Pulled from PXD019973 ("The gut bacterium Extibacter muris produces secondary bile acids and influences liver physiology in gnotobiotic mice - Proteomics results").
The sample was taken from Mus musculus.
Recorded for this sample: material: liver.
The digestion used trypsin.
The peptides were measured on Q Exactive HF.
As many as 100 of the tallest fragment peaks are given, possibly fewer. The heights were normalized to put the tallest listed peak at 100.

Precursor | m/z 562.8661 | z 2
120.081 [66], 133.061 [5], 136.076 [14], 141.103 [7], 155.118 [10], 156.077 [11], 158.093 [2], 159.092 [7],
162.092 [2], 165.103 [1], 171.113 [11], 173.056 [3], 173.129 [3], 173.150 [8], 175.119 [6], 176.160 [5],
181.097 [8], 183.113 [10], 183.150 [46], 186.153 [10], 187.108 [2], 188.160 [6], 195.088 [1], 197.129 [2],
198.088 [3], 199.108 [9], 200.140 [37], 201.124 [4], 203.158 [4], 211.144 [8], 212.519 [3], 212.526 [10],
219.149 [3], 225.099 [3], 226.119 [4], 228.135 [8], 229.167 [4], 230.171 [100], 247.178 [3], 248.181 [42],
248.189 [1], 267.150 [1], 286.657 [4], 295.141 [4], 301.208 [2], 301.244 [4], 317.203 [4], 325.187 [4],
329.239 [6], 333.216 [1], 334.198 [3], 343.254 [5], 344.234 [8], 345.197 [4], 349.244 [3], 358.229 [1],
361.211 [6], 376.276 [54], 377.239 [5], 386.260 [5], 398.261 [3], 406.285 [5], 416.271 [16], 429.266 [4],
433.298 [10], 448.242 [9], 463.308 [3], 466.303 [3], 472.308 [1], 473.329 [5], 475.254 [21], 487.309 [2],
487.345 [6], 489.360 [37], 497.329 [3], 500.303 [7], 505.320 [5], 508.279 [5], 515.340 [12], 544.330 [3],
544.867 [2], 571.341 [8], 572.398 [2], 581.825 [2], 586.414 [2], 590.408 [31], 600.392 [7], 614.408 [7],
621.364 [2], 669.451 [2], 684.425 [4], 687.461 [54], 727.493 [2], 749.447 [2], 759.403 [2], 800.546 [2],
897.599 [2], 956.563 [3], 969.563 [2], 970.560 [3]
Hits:
#1 NIPIPTLK(+229.16): 99%
Elemental formula: C50[13C]4H94N11[15N]O13 | Intensity explained: 38% | Bond coverage: 6 of 7 | Precursor neutral mass: 1123.718 Da | Order taken from the database: N1-I2
Fragment assignments: 200.14: a2; 228.14: b2; 230.17: whole tag; 325.19: b3; 344.23: y4++; 376.28: y1; 489.36: y2; 497.33: y7-NH3++; 572.40: y3-H2O; 590.41: y3; 669.45: y4-H2O; 687.46: y4; 800.55: y5; 897.60: y6